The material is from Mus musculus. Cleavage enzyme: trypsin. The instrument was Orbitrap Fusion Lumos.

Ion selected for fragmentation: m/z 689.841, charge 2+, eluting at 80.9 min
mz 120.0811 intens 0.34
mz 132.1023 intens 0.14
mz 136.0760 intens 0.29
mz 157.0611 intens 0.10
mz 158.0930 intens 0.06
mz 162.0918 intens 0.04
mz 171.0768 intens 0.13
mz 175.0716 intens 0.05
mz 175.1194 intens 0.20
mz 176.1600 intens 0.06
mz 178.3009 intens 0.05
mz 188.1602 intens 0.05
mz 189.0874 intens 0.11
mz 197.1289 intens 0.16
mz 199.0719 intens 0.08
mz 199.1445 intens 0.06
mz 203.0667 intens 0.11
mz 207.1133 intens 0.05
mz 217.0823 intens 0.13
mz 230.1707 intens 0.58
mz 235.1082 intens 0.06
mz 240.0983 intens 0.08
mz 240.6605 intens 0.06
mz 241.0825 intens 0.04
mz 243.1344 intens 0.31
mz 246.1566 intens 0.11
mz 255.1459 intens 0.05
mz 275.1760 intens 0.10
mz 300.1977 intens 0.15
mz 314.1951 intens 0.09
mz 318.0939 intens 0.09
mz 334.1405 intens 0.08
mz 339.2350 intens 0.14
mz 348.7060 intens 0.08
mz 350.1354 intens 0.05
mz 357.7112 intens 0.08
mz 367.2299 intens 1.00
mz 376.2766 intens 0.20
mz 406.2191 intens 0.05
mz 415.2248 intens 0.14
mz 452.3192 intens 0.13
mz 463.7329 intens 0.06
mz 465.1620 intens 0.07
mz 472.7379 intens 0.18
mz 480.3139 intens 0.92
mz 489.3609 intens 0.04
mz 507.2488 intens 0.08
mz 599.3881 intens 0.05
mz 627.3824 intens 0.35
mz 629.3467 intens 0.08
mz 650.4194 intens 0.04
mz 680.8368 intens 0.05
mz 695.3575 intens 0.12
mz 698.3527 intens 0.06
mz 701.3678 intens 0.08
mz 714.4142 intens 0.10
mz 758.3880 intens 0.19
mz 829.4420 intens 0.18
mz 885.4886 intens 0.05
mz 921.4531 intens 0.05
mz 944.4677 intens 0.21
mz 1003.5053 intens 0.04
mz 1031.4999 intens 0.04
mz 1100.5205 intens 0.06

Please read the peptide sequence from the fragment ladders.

For the precursor at m/z 689.841 in charge state 2+, the neutral mass is 1377.667 Da.

We read the b series from the N-terminus, starting from a proton (1.007):
b1 367.2299: +366.2226 = H with the terminal +229.16
b2 480.3139: +113.0840 = L/I
b3 627.3824: +147.0685 = F
b4 714.4142: +87.0318 = S
b5 829.4420: +115.0278 = D
b6 944.4677: +115.0257 = D
b7 1031.4999: +87.0322 = S
Taking water and the last b ion from MH+ leaves 329.16 = an unread stretch

Together the steps give (+229.16)-HLFSDDS[329.16 Da], with each open stretch written as its mass. Each L may be isoleucine.

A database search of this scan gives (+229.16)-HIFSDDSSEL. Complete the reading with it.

- SEL: calculated 329.159, observed 329.16
Total: 1377.662 Da calculated, 1377.667 Da from the precursor.

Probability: 0.99
Fragment matches:
- 120.08: imm. F
- 132.10: y1
- 157.06: int(SS-H2O)
- 175.07: int(SS)
- 189.09: int(SE-CO)
- 199.07: int(SE-H2O)
- 203.07: int(SD)
- 207.11: int(FS-CO)
- 217.08: int(SE)
- 230.17: whole tag
- 235.11: int(FS)
- 243.13: y2-H2O
- 318.09: int(SDD)
- 339.24: a1
- 350.14: int(FSD)
- 367.23: b1
- 406.22: b5-H2O++
- 415.22: b5++
- 452.32: a2
- 463.73: b6-H2O++
- 465.16: int(FSDD)
- 472.74: b6++
- 480.31: b2
- 507.25: b7-H2O++
- 599.39: a3
- 627.38: b3
- 680.84: p-H2O++
- 714.41: b4
- 829.44: b5
- 944.47: b6
- 1003.51: a7
- 1031.50: b7
- 1100.52: b8-H2O